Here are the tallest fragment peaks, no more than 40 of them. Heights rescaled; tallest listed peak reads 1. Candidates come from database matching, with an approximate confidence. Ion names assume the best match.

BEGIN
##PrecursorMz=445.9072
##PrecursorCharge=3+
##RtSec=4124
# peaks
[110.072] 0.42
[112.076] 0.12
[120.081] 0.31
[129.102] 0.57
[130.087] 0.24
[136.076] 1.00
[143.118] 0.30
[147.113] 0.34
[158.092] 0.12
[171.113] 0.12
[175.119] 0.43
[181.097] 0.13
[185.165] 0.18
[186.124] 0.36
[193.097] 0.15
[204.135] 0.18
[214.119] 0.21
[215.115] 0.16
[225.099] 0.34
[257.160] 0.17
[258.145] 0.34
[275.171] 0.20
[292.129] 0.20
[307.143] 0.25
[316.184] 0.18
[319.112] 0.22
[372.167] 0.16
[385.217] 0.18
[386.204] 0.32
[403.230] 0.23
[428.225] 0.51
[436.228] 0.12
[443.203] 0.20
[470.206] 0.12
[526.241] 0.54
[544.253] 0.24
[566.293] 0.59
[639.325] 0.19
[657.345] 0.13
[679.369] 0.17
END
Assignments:
147.113	y1 +K
275.171	y2 +Q
403.230	y3 +Q
566.293	y4 +Y
225.099	b2 +HS
372.167	b3 +F
443.203	b4 +A
544.253	b5 +T
129.102	y1-H2O
130.087	y1-NH3
257.160	y2-H2O
258.145	y2-NH3
385.217	y3-H2O
386.204	y3-NH3
526.241	b5-H2O
639.325	b6-H2O
292.129	YQ internal
110.072	H immonium
120.081	F immonium
136.076	Y immonium
Top hit: HSFATLLYQQK
Confidence in the match: 0.99
Modified residues: none
Molecular formula: C62H94N16O17
Error: +1.1 ppm
Intensity explained: 62%
Bonds covered: 8 of 10
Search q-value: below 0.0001
Neutral mass: 1334.700 Da
Order not shown by the fragments: H1-S2

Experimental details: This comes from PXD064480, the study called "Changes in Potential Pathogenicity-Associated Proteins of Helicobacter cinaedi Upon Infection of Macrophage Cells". The sample was taken from Helicobacter cinaedi CCUG 18818 = ATCC BAA-847. Sample conditions: strain: ATCC BAA-847. Cleavage enzyme: trypsin. Spectra from Q Exactive HF.